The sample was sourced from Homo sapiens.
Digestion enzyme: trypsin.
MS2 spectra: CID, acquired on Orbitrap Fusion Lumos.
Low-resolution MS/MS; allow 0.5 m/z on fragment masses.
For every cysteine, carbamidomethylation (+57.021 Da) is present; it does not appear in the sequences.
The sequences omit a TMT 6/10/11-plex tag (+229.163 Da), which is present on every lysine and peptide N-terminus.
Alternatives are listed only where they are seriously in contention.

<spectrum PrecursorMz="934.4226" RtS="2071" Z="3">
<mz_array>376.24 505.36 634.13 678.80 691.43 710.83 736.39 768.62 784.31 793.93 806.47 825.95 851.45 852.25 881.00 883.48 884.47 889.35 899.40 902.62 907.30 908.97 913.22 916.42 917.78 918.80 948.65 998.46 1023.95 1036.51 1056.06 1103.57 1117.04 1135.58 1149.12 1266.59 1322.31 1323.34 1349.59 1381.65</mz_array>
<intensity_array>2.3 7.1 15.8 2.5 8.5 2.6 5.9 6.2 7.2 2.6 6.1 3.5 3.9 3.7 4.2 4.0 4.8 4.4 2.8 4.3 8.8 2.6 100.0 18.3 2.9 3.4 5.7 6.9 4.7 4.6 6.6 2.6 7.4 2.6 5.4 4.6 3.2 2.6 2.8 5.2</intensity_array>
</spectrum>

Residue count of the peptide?
19 amino acid residues.

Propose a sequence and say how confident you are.
SNTPM[Oxidation]GDKDDDDDDDADEK
ID confidence: 99%

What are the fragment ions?
  376.24 y1+
  505.36 y2+
  634.13 y9++
  691.43 y4+
  710.83 b9++
  768.62 b10++
  806.47 y5+
  825.95 b11++
  883.48 b12++
  998.46 b14++
  1036.51 y7+
  1056.06 b15++
  1135.58 y16++
  1149.12 b17++
  1266.59 y9+
  1381.65 y10+

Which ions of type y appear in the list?
y1, y2, y4, y5, y7, y9, y10 and y16.